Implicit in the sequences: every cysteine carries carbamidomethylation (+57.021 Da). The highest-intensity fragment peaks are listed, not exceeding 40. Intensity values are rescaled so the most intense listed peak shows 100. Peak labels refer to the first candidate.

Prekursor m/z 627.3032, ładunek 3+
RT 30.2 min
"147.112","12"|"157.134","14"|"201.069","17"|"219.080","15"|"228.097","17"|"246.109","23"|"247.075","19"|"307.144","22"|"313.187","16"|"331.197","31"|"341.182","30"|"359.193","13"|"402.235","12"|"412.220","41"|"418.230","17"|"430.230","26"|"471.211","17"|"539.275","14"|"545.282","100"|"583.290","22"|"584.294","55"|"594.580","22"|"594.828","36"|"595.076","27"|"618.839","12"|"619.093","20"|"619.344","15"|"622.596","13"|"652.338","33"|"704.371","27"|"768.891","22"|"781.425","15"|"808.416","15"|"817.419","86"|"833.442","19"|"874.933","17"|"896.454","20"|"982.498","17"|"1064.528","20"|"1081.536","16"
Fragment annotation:
  147.112 y1
  219.080 a2
  247.075 b2
  313.187 y3-H2O
  331.197 y3
  418.230 y4
  545.282 y15 3+
  652.338 y6
  704.371 y13 2+
  768.891 y14 2+
  808.416 y15-H2O 2+
  817.419 y15 2+
  874.933 y16 2+
Call: MDPESERALQAPHSPSK
Posterior probability: 0.99
Elemental formula: C78H126N24O28S
Calculated monoisotopic mass: 1878.8894 Da
Precursor mass error: -0.9 ppm
Explained intensity: 42%
Bond coverage: 8 of 16
Protein: Pre-B-cell leukemia transcription factor-interacting protein 1 (PBXIP1, Q96AQ6)
Position in protein: 30-46
Species: Homo sapiens
Neutral mass: 1878.888 Da
Residues whose order the peaks leave open: S5-A11, P12-H13, P15-S16

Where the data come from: Origin (species): Homo sapiens. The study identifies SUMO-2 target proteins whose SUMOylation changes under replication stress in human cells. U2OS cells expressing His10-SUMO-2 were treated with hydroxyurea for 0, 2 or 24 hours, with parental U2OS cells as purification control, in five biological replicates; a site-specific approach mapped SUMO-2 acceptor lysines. Sample details: strain: U2OS; treatment: hydroxyurea; time: 24 h; extract: His10-SUMO-2 conjugate purification (denaturing). Peptides were produced with trypsin as the protease. Precursor fragmentation: HCD.